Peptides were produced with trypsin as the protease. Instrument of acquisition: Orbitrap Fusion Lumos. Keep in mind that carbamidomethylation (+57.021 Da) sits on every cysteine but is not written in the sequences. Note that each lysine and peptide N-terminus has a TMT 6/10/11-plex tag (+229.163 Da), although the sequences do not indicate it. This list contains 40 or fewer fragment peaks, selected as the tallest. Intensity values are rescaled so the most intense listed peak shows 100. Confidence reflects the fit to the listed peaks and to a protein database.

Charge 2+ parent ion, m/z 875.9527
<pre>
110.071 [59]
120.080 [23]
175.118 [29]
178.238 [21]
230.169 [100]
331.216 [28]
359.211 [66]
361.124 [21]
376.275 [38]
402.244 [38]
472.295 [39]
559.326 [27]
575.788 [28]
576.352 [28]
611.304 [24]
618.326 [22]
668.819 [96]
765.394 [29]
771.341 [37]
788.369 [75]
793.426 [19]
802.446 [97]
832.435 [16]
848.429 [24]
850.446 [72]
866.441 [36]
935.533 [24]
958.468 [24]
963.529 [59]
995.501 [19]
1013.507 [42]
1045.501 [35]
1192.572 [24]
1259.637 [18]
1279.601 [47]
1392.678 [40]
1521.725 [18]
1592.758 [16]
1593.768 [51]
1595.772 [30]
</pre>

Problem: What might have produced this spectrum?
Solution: ELSFSGIPCEGGLR
Probability correct: 99%

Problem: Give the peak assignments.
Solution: {"120.080": "imm F", "175.118": "y1", "230.169": "whole tag", "331.216": "a1", "359.211": "b1", "402.244": "y4", "472.295": "b2", "559.326": "b3", "771.341": "y7-NH3", "788.369": "y7", "793.426": "b5", "832.435": "b6-H2O", "850.446": "b6", "935.533": "a7", "958.468": "y9", "963.529": "b7", "1045.501": "y10", "1192.572": "y11", "1279.601": "y12", "1392.678": "y13"}

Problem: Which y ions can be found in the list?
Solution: y1, y4, y7, y9, y10, y11, y12 and y13.

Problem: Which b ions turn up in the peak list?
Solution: b1, b2, b3, b5, b6 and b7.

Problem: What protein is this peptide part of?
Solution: Rab-GAP TBC domain-containing protein (TBC1D13, A0ABI8AHB0), residues 28 to 41.